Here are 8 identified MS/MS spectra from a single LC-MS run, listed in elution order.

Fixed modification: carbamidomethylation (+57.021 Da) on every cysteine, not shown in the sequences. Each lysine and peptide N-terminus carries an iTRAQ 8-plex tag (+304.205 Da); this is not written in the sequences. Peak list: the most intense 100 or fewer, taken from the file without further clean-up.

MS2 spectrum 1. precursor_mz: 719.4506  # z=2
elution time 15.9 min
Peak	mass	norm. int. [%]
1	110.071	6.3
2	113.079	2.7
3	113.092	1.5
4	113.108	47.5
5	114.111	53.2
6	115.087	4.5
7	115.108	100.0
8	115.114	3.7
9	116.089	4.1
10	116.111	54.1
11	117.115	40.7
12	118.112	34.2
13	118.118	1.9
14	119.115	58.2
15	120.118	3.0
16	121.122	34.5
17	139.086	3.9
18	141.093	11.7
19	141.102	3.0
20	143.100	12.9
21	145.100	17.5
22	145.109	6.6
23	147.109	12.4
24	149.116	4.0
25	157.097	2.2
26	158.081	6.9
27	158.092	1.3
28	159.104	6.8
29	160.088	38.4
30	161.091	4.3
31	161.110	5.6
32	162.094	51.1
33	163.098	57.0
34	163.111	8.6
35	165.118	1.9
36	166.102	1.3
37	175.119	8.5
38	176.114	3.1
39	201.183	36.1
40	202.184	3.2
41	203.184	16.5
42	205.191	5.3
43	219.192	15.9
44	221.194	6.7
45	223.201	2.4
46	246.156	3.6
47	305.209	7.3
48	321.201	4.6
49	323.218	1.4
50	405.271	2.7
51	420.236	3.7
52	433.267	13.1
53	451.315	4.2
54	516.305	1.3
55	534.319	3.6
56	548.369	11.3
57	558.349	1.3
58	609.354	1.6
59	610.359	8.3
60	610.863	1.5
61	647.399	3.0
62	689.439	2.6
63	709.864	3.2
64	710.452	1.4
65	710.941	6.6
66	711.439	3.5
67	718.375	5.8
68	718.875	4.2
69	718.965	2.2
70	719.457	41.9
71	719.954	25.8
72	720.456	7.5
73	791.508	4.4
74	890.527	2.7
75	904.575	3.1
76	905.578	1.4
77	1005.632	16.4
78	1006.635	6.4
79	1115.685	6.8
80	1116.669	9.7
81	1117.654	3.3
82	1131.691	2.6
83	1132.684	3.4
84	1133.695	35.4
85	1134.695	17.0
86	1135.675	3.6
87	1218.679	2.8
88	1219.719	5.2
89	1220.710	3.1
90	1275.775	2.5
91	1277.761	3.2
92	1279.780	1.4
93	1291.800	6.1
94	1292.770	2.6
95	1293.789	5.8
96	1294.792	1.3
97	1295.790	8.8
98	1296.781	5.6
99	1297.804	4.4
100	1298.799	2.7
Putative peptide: QTISRPK, probability 0.90
Mass error: -4.0 ppm | Matched intensity: 45% | Cleavages seen: 5 of 6 | Neutral mass: 1436.887 Da
Peak labels: reporter ion at 113.108 | reporter ion at 114.111 | reporter ion at 115.108 | reporter ion at 115.114 | reporter ion at 116.111 | reporter ion at 117.115 | reporter ion at 118.112 | reporter ion at 118.118 | reporter ion at 119.115 | reporter ion at 120.118 | reporter ion at 121.122 | tag ion at 305.209 | a1 at 405.271 | b1 at 433.267 | y1 at 451.315 | b2-H2O at 516.305 | b2 at 534.319 | y2 at 548.369 | b3 at 647.399 | p-H2O++ at 710.452 | p-NH3++ at 710.941 | p-NH3++ isotope at 711.439 | y4 at 791.508 | b5 at 890.527 | y5 at 904.575 | y5 isotope at 905.578 | y6 at 1005.632 | y6 isotope at 1006.635

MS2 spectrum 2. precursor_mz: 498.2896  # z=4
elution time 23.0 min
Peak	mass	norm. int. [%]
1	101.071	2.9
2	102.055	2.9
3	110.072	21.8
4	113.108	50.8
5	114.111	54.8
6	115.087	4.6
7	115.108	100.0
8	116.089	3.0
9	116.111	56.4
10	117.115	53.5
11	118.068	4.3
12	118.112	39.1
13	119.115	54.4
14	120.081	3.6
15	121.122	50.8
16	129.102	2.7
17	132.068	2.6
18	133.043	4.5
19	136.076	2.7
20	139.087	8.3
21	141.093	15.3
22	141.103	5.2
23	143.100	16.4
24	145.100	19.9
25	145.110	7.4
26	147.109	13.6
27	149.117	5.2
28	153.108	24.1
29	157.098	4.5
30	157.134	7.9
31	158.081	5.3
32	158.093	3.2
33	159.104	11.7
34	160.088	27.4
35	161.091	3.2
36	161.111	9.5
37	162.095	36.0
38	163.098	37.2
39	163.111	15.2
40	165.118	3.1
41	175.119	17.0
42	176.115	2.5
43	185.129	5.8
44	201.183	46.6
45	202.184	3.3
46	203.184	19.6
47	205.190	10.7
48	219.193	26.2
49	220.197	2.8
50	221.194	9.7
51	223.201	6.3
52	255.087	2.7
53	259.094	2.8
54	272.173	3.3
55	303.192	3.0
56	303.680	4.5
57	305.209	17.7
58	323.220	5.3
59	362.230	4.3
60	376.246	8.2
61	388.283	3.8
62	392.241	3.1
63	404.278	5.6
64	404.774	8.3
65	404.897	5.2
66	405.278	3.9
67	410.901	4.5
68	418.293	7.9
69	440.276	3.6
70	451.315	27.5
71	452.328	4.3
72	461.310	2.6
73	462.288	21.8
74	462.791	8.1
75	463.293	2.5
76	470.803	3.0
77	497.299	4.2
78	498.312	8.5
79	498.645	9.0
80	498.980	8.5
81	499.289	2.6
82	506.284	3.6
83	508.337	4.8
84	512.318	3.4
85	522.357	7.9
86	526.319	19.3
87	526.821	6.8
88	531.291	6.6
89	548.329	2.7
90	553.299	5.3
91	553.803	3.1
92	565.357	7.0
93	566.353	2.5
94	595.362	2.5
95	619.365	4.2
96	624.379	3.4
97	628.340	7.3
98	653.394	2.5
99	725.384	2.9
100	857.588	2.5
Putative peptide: AKDQLTCNK, probability 0.90
Mass error: -7.6 ppm | Matched intensity: 49% | Cleavages seen: 7 of 8 | From protein: Complement C3 (C3, P01024) | Neutral mass: 1989.129 Da
Peak labels: Imm-Q at 101.071 | reporter ion at 113.108 | reporter ion at 114.111 | reporter ion at 115.108 | reporter ion at 116.111 | reporter ion at 117.115 | reporter ion at 118.112 | reporter ion at 119.115 | reporter ion at 121.122 | Imm-C(cam) at 133.043 | tag ion at 305.209 | b1 at 376.246 | b2++ at 404.774 | b2++ isotope at 405.278 | y1 at 451.315 | b3++ at 462.288 | b3++ isotope at 462.791 | b3++ 2nd isotope at 463.293 | b4++ at 526.319 | b4++ isotope at 526.821 | y2-NH3 at 548.329 | y2 at 565.357 | b6-H2O++ at 624.379 | y3 at 725.384

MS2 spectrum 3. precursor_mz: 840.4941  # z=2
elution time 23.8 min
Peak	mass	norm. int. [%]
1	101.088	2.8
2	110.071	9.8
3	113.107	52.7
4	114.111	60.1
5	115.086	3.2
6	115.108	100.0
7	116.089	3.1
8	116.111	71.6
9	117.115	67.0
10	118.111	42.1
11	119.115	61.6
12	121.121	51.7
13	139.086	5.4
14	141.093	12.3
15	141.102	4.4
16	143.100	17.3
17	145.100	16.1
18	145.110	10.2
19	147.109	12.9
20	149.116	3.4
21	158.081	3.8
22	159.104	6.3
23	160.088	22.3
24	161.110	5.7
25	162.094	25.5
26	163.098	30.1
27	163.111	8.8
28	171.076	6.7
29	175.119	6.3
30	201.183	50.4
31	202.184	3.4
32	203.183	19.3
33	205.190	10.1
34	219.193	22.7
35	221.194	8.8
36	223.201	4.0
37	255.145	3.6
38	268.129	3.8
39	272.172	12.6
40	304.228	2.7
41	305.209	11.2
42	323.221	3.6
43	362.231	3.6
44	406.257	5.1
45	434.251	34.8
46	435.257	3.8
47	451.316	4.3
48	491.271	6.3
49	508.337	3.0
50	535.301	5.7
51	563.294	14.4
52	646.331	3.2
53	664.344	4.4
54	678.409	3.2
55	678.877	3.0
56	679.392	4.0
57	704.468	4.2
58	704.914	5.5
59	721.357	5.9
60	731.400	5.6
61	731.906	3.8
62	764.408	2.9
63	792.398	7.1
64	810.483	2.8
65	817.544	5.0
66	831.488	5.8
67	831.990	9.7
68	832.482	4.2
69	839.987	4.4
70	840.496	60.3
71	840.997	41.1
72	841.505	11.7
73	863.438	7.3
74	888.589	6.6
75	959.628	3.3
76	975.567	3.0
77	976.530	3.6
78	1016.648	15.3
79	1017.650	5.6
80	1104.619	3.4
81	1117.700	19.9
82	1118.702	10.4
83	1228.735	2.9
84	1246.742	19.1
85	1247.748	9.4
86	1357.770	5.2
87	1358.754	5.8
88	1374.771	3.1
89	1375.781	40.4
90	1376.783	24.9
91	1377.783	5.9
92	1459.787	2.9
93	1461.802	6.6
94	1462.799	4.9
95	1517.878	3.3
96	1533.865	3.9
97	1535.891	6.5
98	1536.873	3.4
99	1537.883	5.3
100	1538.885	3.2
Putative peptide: EETGAALKPR, probability 0.99
Mass error: -5.4 ppm | Matched intensity: 62% | Cleavages seen: 9 of 9 | From protein: Collagen alpha-1(XVIII) chain (COL18A1, P39060) | Neutral mass: 1678.974 Da
Peak labels: reporter ion at 113.107 | reporter ion at 114.111 | reporter ion at 115.108 | reporter ion at 116.111 | reporter ion at 117.115 | reporter ion at 118.111 | reporter ion at 119.115 | reporter ion at 121.121 | y1 at 175.119 | y2-NH3 at 255.145 | y2 at 272.172 | a1 at 406.257 | b1 at 434.251 | b1 isotope at 435.257 | a2 at 535.301 | b2 at 563.294 | b3-H2O at 646.331 | b3 at 664.344 | y3 at 704.468 | b8++ at 704.914 | b4 at 721.357 | a5 at 764.408 | b5 at 792.398 | y4 at 817.544 | p-H2O++ at 831.488 | p-NH3++ at 831.990 | p++ at 840.496 | p++ isotope at 840.997 | p++ 2nd isotope at 841.505 | b6 at 863.438 | y5 at 888.589 | y6 at 959.628 | b7 at 976.530 | y7 at 1016.648 | y7 isotope at 1017.650 | y8 at 1117.700 | y8 isotope at 1118.702 | y9-H2O at 1228.735 | y9 at 1246.742 | y9 isotope at 1247.748

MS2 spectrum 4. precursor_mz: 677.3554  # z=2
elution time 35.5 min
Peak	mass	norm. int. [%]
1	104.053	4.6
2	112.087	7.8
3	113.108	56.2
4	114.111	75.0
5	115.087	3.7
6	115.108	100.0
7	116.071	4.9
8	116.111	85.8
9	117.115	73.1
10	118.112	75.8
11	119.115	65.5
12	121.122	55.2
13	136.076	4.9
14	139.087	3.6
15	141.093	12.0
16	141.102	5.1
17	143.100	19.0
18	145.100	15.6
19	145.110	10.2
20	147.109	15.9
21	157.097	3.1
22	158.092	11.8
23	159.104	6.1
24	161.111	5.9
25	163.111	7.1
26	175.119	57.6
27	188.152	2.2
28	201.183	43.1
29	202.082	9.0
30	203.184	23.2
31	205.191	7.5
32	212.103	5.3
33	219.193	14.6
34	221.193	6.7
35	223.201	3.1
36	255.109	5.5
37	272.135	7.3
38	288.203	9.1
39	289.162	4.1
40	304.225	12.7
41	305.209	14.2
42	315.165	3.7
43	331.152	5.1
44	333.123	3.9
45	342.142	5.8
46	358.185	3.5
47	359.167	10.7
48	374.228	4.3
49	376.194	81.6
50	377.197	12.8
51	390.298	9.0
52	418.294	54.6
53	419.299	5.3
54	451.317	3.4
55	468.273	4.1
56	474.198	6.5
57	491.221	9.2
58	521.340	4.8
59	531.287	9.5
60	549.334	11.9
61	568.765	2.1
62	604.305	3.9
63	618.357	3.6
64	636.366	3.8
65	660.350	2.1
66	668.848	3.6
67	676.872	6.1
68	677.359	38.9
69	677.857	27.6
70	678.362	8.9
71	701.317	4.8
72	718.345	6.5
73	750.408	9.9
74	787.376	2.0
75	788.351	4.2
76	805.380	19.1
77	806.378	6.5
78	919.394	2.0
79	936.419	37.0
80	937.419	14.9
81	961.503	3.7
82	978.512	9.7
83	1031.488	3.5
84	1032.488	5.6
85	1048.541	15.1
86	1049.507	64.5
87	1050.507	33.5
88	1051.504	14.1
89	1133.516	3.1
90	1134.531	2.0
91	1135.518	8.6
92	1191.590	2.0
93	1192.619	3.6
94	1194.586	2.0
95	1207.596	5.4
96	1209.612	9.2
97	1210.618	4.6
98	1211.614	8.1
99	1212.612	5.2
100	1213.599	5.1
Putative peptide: LMSNLDSNR, probability 0.99
Mass error: -4.6 ppm | Matched intensity: 69% | Cleavages seen: 8 of 8 | From protein: Protein S100-A4 (S100A4, P26447) | Neutral mass: 1352.696 Da
Peak labels: Imm-M at 104.053 | Imm-R-NH3 at 112.087 | reporter ion at 113.108 | reporter ion at 114.111 | reporter ion at 115.108 | reporter ion at 116.111 | reporter ion at 117.115 | reporter ion at 118.112 | reporter ion at 119.115 | reporter ion at 121.122 | y1-NH3 at 158.092 | y1 at 175.119 | int(SN) at 202.082 | y2-NH3 at 272.135 | y2 at 289.162 | int(SNL) at 315.165 | int(MSN) at 333.123 | y3-H2O at 358.185 | y3-NH3 at 359.167 | y3 at 376.194 | y3 isotope at 377.197 | a1 at 390.298 | b1 at 418.294 | b1 isotope at 419.299 | y4-NH3 at 474.198 | y4 at 491.221 | a2 at 521.340 | b2 at 549.334 | y5 at 604.305 | b3-H2O at 618.357 | b3 at 636.366 | p-NH3++ at 668.848 | p++ at 677.359 | p++ isotope at 677.857 | p++ 2nd isotope at 678.362 | y6-NH3 at 701.317 | y6 at 718.345 | b4 at 750.408 | y7-H2O at 787.376 | y7-NH3 at 788.351 | y7 at 805.380 | y7 isotope at 806.378 | y8-NH3 at 919.394 | y8 at 936.419 | y8 isotope at 937.419 | b6-NH3 at 961.503 | b6 at 978.512

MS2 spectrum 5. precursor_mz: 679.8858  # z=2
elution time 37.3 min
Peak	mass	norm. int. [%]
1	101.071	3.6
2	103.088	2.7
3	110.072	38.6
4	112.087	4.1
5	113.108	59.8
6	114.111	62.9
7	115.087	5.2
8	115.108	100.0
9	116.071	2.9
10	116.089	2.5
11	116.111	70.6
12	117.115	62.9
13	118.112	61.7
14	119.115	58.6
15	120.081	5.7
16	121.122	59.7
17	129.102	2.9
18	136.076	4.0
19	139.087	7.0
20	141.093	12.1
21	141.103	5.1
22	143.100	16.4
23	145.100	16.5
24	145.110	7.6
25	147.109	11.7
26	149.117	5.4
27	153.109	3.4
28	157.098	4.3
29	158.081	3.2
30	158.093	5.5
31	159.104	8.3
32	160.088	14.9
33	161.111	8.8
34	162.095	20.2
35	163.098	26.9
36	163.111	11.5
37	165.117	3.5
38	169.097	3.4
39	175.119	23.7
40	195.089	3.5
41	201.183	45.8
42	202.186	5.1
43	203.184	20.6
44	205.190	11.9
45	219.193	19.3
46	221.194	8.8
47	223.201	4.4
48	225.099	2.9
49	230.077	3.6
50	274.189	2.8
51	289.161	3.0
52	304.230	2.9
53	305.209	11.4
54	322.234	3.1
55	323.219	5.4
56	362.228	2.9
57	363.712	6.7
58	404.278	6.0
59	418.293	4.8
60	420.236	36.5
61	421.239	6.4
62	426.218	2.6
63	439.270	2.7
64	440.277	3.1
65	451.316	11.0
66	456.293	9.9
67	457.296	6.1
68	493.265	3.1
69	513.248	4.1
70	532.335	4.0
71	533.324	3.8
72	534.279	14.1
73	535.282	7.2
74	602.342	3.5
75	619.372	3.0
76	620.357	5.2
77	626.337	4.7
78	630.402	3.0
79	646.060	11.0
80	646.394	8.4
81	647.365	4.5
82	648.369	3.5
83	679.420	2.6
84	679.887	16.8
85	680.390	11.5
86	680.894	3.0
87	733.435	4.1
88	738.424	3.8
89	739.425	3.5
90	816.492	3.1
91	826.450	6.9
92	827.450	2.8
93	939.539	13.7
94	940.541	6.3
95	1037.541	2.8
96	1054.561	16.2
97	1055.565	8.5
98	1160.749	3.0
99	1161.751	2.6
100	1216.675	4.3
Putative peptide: DLSLLSHGGR, probability 0.99
Mass error: -3.7 ppm | Matched intensity: 58% | Cleavages seen: 8 of 9 | From protein: Quinone oxidoreductase (CRYZ, Q08257) | Neutral mass: 1357.757 Da
Peak labels: Imm-H at 110.072 | Imm-R-NH3 at 112.087 | reporter ion at 113.108 | reporter ion at 114.111 | reporter ion at 115.108 | reporter ion at 116.111 | reporter ion at 117.115 | reporter ion at 118.112 | reporter ion at 119.115 | reporter ion at 121.122 | y1-NH3 at 158.093 | y1 at 175.119 | y3 at 289.161 | b1 at 420.236 | b1 isotope at 421.239 | y4 at 426.218 | y5 at 513.248 | b2 at 533.324 | b3-H2O at 602.342 | b3 at 620.357 | y6 at 626.337 | p++ at 679.887 | p++ isotope at 680.390 | p++ 2nd isotope at 680.894 | b4 at 733.435 | y8 at 826.450 | y8 isotope at 827.450 | y9 at 939.539 | y9 isotope at 940.541

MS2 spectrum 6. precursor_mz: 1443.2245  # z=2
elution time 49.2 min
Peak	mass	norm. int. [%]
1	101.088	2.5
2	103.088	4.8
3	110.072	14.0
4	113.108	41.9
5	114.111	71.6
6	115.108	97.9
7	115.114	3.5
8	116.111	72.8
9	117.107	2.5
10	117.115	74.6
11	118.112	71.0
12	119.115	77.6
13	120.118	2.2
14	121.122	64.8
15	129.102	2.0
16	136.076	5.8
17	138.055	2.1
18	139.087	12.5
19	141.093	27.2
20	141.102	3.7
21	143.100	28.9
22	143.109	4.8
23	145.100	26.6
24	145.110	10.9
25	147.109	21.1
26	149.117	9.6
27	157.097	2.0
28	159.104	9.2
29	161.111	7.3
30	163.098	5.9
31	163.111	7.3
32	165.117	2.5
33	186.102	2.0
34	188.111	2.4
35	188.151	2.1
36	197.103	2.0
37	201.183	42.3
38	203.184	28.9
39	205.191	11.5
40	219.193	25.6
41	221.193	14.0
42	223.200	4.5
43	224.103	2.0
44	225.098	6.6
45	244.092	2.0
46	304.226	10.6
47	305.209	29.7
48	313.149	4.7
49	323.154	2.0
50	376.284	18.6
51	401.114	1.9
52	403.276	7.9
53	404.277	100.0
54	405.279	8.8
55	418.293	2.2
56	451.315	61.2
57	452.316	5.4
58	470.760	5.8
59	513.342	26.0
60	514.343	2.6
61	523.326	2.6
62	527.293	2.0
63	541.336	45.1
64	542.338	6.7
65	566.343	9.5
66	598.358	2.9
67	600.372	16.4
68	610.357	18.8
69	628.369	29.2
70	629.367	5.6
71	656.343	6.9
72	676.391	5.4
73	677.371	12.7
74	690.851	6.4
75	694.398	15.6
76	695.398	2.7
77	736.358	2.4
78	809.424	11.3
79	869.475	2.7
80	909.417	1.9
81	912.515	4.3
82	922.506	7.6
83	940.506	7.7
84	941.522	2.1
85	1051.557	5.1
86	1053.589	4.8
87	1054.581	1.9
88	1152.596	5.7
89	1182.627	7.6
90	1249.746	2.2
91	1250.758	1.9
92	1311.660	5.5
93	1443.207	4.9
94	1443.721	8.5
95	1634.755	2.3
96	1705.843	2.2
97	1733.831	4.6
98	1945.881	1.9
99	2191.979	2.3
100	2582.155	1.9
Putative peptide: VHSPSGALEECYVTEIDQDK, probability 0.99
Mass error: -1.0 ppm | Matched intensity: 74% | Cleavages seen: 17 of 19 | From protein: Filamin-A (FLNA, P21333) | Neutral mass: 2884.434 Da
Peak labels: Imm-H at 110.072 | reporter ion at 113.108 | reporter ion at 114.111 | reporter ion at 115.108 | reporter ion at 115.114 | reporter ion at 116.111 | reporter ion at 117.107 | reporter ion at 117.115 | reporter ion at 118.112 | reporter ion at 119.115 | reporter ion at 120.118 | reporter ion at 121.122 | Imm-Y at 136.076 | int(HS-CO) at 197.103 | int(HS) at 225.098 | int(DQ) at 244.092 | tag ion at 305.209 | int(PSGA) at 313.149 | a1 at 376.284 | b1 at 404.277 | b1 isotope at 405.279 | y1 at 451.315 | y1 isotope at 452.316 | a2 at 513.342 | a2 isotope at 514.343 | b2-H2O at 523.326 | b2 at 541.336 | b2 isotope at 542.338 | y2 at 566.343 | a3 at 600.372 | b3-H2O at 610.357 | b3 at 628.369 | b3 isotope at 629.367 | b10++ at 656.343 | y3-H2O at 676.391 | y3-NH3 at 677.371 | y3 at 694.398 | y3 isotope at 695.398 | b11++ at 736.358 | y4 at 809.424 | b6 at 869.475 | a7 at 912.515 | y5 at 922.506 | b7 at 940.506 | y6 at 1051.557 | b8 at 1053.589 | y7 at 1152.596 | b9 at 1182.627 | b10 at 1311.660 | p++ at 1443.207 | b12 at 1634.755 | a13 at 1705.843 | b13 at 1733.831

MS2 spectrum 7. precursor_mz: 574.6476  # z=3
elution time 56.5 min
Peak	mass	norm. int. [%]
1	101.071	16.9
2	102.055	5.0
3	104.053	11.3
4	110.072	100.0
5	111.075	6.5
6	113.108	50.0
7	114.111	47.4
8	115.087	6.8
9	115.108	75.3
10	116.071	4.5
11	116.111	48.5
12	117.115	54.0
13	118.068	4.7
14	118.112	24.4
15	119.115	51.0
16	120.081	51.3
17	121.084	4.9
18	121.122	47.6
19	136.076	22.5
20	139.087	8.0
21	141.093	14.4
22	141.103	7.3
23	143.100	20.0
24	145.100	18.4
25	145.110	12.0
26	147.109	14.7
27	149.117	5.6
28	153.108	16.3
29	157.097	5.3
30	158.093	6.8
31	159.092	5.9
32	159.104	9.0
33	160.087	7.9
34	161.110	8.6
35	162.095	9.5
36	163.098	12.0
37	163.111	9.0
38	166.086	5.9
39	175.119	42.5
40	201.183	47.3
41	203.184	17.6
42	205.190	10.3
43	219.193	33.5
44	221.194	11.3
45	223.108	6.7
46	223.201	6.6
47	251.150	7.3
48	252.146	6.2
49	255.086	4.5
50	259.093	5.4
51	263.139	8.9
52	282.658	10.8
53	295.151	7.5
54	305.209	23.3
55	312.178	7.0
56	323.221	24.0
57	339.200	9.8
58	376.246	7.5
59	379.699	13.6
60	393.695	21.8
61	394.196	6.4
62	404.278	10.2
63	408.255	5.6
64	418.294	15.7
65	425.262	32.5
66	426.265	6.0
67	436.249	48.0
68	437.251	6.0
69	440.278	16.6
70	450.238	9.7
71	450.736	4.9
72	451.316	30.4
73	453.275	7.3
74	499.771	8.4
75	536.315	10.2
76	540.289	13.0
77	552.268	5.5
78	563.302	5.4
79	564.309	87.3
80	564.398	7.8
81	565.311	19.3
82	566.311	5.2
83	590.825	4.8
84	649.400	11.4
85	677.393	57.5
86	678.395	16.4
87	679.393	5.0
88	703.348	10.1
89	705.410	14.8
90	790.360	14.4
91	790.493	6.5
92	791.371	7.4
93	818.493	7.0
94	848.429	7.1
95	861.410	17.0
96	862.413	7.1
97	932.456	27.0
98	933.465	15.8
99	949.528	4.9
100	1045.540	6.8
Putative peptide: MQLLAASYDLHR, probability 0.99
Mass error: -1.6 ppm | Matched intensity: 59% | Cleavages seen: 10 of 11 | From protein: Spectrin beta chain, erythrocytic (SPTB, P11277) | Neutral mass: 1720.921 Da
Peak labels: Imm-Q at 101.071 | Imm-M at 104.053 | Imm-H at 110.072 | Imm-H isotope at 111.075 | reporter ion at 113.108 | reporter ion at 114.111 | reporter ion at 115.108 | reporter ion at 116.111 | reporter ion at 117.115 | reporter ion at 118.112 | reporter ion at 119.115 | reporter ion at 121.122 | Imm-Y at 136.076 | y1-NH3 at 158.093 | y1 at 175.119 | int(LH) at 251.150 | y2-NH3 at 295.151 | y2 at 312.178 | a1 at 408.255 | y3 at 425.262 | y3 isotope at 426.265 | b1 at 436.249 | b1 isotope at 437.251 | a2 at 536.315 | y4 at 540.289 | b2 at 564.309 | b2 isotope at 565.311 | b2 2nd isotope at 566.311 | a3 at 649.400 | b3 at 677.393 | b3 isotope at 678.395 | b3 2nd isotope at 679.393 | y5 at 703.348 | b4 at 790.493 | y7 at 861.410 | y7 isotope at 862.413 | y8 at 932.456 | y8 isotope at 933.465 | y9 at 1045.540

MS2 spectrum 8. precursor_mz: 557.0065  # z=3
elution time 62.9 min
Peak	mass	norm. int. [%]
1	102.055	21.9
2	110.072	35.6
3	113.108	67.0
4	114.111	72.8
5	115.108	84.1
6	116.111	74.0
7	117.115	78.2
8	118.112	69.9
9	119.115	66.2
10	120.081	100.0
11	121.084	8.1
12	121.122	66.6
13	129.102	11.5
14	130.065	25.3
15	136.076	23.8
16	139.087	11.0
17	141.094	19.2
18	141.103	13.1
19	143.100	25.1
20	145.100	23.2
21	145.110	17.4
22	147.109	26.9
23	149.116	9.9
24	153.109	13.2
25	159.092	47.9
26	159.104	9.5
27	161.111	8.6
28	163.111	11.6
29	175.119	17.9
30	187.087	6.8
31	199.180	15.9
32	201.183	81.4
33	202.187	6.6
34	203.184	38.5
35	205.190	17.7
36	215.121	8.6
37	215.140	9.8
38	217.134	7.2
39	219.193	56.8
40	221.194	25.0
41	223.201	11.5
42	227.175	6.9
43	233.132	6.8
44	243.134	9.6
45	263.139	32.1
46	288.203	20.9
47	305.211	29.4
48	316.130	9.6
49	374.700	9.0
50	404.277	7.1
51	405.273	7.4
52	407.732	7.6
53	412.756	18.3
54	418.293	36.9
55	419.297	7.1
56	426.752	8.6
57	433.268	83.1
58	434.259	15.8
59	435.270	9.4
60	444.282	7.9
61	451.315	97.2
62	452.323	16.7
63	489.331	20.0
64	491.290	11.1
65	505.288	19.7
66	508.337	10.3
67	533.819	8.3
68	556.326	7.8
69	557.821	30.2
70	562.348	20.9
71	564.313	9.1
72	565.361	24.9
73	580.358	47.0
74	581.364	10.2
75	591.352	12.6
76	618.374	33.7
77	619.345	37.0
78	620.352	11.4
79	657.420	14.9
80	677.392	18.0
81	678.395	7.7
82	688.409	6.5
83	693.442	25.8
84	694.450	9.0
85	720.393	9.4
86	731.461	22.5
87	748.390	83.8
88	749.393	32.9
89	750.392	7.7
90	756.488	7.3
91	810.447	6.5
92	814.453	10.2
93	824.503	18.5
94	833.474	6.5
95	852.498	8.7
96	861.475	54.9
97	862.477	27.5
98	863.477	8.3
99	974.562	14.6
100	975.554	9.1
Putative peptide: IAPAVVHIELFR, probability 0.90
Mass error: -3.2 ppm | Matched intensity: 33% | Cleavages seen: 9 of 11 | From protein: Serine protease HTRA1 (HTRA1, Q92743) | Neutral mass: 1667.998 Da
Peak labels: Imm-E at 102.055 | Imm-H at 110.072 | reporter ion at 113.108 | reporter ion at 114.111 | reporter ion at 115.108 | reporter ion at 116.111 | reporter ion at 117.115 | reporter ion at 118.112 | reporter ion at 119.115 | reporter ion at 121.122 | y1 at 175.119 | tag ion at 305.211 | y6++ at 407.732 | b1 at 418.293 | b1 isotope at 419.297 | y3 at 435.270 | b2 at 489.331 | y4 at 564.313 | b4 at 657.420 | y5 at 677.392 | y5 isotope at 678.395 | b5 at 756.488 | y6 at 814.453

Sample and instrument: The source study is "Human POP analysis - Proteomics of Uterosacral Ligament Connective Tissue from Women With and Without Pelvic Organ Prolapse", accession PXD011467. The sample originates from Homo sapiens. The study looks for proteins that differ in uterosacral ligament connective tissue between women with pelvic organ prolapse and control women. Tissue from four prolapse patients and four controls was labelled with iTRAQ, and the labelled samples were pooled and analysed together; candidates were checked by western blot. The sample: material: uterosacral ligament connective tissue. Enzymatic digestion was performed using trypsin. The peptides were measured on Q Exactive.